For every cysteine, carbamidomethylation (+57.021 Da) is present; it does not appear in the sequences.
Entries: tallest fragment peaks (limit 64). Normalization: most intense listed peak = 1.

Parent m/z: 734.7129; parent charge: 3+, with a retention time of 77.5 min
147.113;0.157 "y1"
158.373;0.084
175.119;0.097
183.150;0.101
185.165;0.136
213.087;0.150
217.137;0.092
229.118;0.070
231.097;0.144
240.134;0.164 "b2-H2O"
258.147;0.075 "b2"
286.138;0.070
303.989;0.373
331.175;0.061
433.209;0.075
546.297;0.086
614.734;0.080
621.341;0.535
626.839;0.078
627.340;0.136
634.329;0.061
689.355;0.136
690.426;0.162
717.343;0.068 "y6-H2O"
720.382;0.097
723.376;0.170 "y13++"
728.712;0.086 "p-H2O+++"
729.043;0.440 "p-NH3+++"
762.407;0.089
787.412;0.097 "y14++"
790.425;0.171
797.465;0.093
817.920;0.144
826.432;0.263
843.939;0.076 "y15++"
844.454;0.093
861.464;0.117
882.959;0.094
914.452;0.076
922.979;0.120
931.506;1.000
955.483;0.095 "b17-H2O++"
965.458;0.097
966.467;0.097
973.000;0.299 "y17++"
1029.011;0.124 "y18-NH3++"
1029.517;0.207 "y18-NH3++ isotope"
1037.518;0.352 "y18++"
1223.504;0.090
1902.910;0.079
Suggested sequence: KEEELQAALARVEEETTQK
Probability: 90%
Alternatives: n/a
Modified residues: none | Molecular formula: C92H156N26O36 | Calculated monoisotopic mass: 2201.1176 Da | Bonds covered: 6 of 18 | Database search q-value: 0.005 | Order not fixed by the main ion series: A7-Q18

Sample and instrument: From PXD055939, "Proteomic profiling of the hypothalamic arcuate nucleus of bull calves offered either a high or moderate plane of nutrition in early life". The sample was taken from Bos taurus. Enzymatic digestion was performed using trypsin. Instrument = Q Exactive HF; fragmentation = HCD.